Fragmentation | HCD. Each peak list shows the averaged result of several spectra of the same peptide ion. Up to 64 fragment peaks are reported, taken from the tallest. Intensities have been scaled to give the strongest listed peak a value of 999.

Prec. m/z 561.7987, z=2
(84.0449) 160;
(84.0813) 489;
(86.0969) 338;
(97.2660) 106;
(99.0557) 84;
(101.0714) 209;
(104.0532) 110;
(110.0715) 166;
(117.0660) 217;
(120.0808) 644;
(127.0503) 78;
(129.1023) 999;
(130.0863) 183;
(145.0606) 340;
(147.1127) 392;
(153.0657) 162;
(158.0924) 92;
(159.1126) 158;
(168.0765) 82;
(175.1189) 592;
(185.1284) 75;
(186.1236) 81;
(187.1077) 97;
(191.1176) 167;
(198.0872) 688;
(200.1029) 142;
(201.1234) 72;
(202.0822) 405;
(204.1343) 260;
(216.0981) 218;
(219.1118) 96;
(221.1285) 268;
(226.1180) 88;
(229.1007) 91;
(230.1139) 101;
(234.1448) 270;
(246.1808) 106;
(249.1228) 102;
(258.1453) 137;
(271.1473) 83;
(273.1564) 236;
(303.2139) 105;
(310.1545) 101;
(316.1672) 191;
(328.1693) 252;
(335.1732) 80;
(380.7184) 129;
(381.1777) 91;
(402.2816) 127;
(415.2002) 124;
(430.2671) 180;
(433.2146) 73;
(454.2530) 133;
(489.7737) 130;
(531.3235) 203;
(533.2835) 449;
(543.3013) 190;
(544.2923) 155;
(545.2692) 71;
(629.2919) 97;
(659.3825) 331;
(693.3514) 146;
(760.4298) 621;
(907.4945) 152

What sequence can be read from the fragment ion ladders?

A neutral mass of 1121.583 Da follows from the precursor at m/z 561.7987 with charge 2+.

Reading the y ions from the C-terminus, with water plus a proton (19.018) as the start:
y1 175.1189: +156.1011 = R
y2 303.2139: +128.0950 = K
y3 402.2816: +99.0677 = V
y4 531.3235: +129.0419 = E
y5 659.3825: +128.0590 = Q
y6 760.4298: +101.0473 = T
y7 907.4945: +147.0647 = F
Remaining mass between the last y ion and MH+: 215.10 = maybe N + T, or Q + S; order not shown

b fragments, read from the N-terminus, starting with one proton (1.007):
b2 145.0606: +144.0533 = maybe G + S; order not shown
b3 216.0981: +71.0375 = A

The steps fix [144.0533 Da]AFTQEVKR, where a mass stands for residues that they leave open.

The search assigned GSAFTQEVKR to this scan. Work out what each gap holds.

- GS: calculated 144.053, observed 144.0533
Its calculated mass is 1121.583 Da, and the precursor gives 1121.583.

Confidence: 99%
Matched peaks:
* 84.0449 = Imm-E-H2O
* 84.0813 = Imm-K-NH3
* 101.0714 = Imm-Q
* 117.0660 = a_2
* 120.0808 = Imm-F
* 127.0503 = b_2-H2O
* 145.0606 = b_2
* 158.0924 = y_1-NH3
* 175.1189 = y_1
* 198.0872 = b_3-H2O
* 216.0981 = b_3
* 303.2139 = y_2
* 380.7184 = y_6 2+
* 402.2816 = y_3
* 454.2530 = y_7 2+
* 489.7737 = y_8 2+
* 531.3235 = y_4
* 533.2835 = y_9 2+
* 659.3825 = y_5
* 760.4298 = y_6
* 907.4945 = y_7